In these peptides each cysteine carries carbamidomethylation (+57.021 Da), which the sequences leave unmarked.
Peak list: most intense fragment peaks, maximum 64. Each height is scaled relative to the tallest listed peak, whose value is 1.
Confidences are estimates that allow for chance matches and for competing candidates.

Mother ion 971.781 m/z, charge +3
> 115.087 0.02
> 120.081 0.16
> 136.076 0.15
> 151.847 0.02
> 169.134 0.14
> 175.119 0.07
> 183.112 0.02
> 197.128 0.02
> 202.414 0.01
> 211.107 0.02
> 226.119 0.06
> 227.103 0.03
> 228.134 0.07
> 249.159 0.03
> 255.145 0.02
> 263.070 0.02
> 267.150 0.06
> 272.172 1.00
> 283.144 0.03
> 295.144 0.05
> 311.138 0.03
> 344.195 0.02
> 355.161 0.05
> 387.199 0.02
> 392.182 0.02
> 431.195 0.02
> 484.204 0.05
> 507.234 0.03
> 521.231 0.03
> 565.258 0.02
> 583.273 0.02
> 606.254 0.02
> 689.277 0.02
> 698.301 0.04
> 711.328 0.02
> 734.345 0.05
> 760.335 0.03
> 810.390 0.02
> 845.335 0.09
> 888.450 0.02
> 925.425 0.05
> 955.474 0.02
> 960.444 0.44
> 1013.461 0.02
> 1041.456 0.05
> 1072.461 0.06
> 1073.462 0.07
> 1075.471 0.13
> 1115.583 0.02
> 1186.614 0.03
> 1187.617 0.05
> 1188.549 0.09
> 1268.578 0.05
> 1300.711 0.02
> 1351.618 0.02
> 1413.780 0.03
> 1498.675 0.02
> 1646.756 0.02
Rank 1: LNPQEEVDM(ox)PVFFYIDPEFAEDPR (99%)
Modified residues: oxidation on M9; Elemental formula: C133H189N29O43S; Explained intensity: 85%; Bonds covered: 15 of 23; From protein: Cytochrome c oxidase assembly protein COX11, mitochondrial (COX11, Q9Y6N1); Protein positions: 225-248; Species: Homo sapiens; Precursor neutral mass: 2912.321 Da; Stretches of unproven order: L1-N2, P3-E6, P10-V11, P17-E18, F19-E21
Fragment ions:
175.119 → y(1)
272.172 → y(2)
387.199 → y(3)
734.345 → y(6)
960.444 → y(8)
1075.471 → y(9)
1188.549 → y(10)
1351.618 → y(11)
1498.675 → y(12)
228.134 → b(2)
711.328 → b(6)
810.390 → b(7)
925.425 → b(8)
1072.461 → b(9)
1268.578 → b(11)
255.145 → y(2)-NH3
211.107 → b(2)-NH3
565.258 → b(5)-NH3
169.134 → int. PV-CO
197.128 → int. PV
226.119 → int. PQ
227.103 → int. PE
263.070 → int. DM(ox)
267.150 → int. FF-CO
283.144 → int. FY-CO
295.144 → int. FF
311.138 → int. FY
344.195 → int. PVF
355.161 → int. PQE
392.182 → int. YID
484.204 → int. PQEE
583.273 → int. PQEEV
689.277 → int. PEFAED
698.301 → int. PQEEVD
120.081 → immonium F
136.076 → immonium Y
1073.462 → b(9) M+1

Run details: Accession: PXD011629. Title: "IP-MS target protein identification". The sample: material: SDS-PAGE gel band of immunoprecipitate; treatment: immunoprecipitation with monoclonal antibody; extract: antibody pull-down, in-gel digest. Protease for the digest: trypsin. Ion dissociation was performed by HCD.